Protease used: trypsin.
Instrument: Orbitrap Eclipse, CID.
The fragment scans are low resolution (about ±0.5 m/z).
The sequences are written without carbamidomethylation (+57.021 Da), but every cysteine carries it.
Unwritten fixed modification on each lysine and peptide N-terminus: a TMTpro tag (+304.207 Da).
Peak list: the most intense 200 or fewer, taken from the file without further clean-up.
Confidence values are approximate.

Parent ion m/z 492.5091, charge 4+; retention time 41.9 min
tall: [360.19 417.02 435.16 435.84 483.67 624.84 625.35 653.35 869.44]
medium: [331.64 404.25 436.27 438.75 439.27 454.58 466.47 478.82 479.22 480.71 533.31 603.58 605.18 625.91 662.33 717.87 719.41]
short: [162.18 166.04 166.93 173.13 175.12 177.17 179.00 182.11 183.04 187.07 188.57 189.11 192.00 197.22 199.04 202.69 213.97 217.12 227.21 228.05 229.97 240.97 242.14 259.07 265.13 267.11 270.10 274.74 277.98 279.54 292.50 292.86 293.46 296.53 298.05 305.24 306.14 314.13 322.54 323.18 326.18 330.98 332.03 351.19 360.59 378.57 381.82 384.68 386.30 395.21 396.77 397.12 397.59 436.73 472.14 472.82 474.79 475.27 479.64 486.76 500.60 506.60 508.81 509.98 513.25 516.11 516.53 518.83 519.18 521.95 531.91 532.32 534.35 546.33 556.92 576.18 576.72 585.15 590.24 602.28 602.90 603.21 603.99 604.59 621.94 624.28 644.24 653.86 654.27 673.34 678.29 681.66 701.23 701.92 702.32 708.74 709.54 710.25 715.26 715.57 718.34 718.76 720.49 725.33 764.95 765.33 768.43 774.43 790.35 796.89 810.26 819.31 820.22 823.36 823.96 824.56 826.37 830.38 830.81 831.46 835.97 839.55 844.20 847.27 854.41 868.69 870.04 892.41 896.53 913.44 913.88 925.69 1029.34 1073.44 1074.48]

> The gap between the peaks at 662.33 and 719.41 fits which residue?
The gap amounts to 57.08; the matching residue is glycine (G) at residue mass 57.02.

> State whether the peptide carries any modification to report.
No, none.

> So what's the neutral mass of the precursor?
Neutral mass: 1966.007 Da; formula: (m/z − 1.00728) × 4.

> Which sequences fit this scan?
  VEEGPDCPGKDR (0.99)

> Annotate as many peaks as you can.
y1 at 175.12, b3^2 at 331.64, b4^2 at 360.19, b1 at 404.25, y8^3 at 417.02, y9^3 at 435.84, y5^2 at 438.75, b6^2 at 466.47, y10^3 at 479.22, y6^2 at 518.83, b2 at 533.31, b2+i at 534.35, y8^2 at 624.84, y9^2 at 653.35, b3 at 662.33, y10^2 at 717.87, b4 at 719.41, b4+i at 720.49

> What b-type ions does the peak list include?
b1, b2, b3, b4 and b6.

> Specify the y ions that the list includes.
y1, y5, y6, y8, y9 and y10.

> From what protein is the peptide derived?
SPOR domain-containing protein (KY5_2265c, A0A291Q715), residues 24 to 35.